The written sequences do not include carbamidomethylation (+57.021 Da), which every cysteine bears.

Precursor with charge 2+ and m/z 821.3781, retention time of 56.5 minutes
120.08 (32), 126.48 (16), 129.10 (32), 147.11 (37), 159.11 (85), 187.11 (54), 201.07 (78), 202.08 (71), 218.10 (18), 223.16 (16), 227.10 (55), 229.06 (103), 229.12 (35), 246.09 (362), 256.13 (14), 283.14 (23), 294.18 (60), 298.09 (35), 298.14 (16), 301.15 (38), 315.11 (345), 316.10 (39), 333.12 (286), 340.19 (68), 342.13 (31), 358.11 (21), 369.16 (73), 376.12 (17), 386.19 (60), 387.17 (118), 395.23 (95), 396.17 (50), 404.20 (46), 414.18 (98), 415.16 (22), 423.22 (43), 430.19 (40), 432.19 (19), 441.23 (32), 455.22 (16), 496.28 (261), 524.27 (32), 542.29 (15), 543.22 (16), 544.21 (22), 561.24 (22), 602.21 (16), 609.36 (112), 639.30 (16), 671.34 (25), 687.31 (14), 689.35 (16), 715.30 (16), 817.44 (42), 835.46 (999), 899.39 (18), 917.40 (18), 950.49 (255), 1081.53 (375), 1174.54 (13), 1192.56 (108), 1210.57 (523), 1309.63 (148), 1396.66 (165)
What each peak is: 147.11 is y1 +K, 294.18 is y2 +F, 395.23 is y3 +T, 496.28 is y4 +T, 609.36 is y5 +I, 835.46 is y7 +PE, 950.49 is y8 +D, 1081.53 is y9 +M, 1210.57 is y10 +E, 1309.63 is y11 +V, 1396.66 is y12 +S, 246.09 is b2 +MN, 333.12 is b3 +S, 432.19 is b4 +V, 561.24 is b5 +E, 129.10 is y1-H2O, 817.44 is y7-H2O, 1192.56 is y10-H2O, 229.06 is b2-NH3, 315.11 is b3-H2O, 316.10 is b3-NH3, 414.18 is b4-H2O, 415.16 is b4-NH3, 543.22 is b5-H2O, 544.21 is b5-NH3, 218.10 is a2, 404.20 is a4, 159.11 is int(SV-CO), 187.11 is int(SV), 202.08 is int(NS), 227.10 is int(PE), 229.12 is int(VE), 283.14 is int(NSV-H2O), 301.15 is int(NSV), 340.19 is int(PEI), 342.13 is int(DPE), 358.11 is int(EMD-H2O), 376.12 is int(EMD), 430.19 is int(NSVE), 441.23 is int(PEIT), 455.22 is int(DPEI), 542.29 is int(PEITT), 689.35 is int(PEITTF), 120.08 is imm(F)
Match: MNSVEMDPEITTFK, almost certain, 99%
Molecular formula: C70H112N16O25S2
Calculated mass: 1640.7426 Da
Precursor mass error: -0.6 ppm
Bonds covered: 11 of 13
Observed mass: 1640.742 Da

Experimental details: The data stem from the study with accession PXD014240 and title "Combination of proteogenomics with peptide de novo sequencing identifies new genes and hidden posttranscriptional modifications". Organism: Sordaria macrospora. Experimental condition: strain: R19027 (wild type); genotype: wild type; genome: PRJNA391581; material: mycelium; time: 7 days; medium: BMM liquid medium; method: trypsin digestion, pH 8. The proteins underwent trypsin digestion.